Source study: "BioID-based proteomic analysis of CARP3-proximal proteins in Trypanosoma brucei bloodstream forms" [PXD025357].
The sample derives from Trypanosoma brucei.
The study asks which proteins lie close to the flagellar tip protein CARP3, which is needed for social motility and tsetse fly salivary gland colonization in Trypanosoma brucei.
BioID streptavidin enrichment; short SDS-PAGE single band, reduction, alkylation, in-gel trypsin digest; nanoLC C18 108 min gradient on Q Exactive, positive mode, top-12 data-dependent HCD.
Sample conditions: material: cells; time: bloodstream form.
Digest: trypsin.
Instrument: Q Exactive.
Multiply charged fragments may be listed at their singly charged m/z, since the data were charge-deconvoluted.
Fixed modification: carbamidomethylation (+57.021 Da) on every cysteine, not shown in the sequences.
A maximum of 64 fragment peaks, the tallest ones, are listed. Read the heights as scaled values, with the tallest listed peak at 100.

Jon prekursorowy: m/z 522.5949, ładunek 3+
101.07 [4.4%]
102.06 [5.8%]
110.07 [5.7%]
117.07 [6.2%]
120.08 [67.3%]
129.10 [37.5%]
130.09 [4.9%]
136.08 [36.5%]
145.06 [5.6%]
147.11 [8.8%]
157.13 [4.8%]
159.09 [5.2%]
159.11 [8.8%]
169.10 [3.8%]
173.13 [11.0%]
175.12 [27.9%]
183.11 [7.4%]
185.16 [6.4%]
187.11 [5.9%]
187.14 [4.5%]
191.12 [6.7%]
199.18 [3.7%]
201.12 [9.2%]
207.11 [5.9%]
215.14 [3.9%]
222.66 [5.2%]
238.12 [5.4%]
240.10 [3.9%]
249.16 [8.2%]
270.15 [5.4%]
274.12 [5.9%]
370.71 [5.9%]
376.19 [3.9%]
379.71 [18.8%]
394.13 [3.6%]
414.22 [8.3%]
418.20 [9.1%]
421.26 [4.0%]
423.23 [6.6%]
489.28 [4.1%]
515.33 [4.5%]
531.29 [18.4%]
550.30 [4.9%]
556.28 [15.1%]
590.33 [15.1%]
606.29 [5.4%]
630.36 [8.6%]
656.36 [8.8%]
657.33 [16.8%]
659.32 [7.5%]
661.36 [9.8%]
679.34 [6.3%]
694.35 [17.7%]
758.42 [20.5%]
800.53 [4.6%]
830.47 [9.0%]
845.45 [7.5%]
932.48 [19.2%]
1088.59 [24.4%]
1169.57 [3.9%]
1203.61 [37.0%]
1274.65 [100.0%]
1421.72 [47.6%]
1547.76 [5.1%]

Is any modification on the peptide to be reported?
No, none to report.

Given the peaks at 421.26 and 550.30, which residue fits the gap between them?
The two peaks differ by 129.04; this matches glutamate (E), residue mass 129.04.

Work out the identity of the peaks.
  1274.65 y11
  120.08 imm(F)
  1421.72 y12
  1203.61 y10
  175.12 y1
  1088.59 y9
  932.48 y8
  679.34 y5
  117.07 a2
  274.12 b3-H2O
  102.06 imm(E)
  145.06 b2
  550.30 y4
  421.26 y3

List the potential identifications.
GSFADRPGVEEFVR - 99%

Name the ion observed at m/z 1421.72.
The peak at m/z 1421.72 is the ion y12, which here means the last 12 residues (FADRPGVEEFVR), charge 1+.

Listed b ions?
b2.

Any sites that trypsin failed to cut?
None were missed.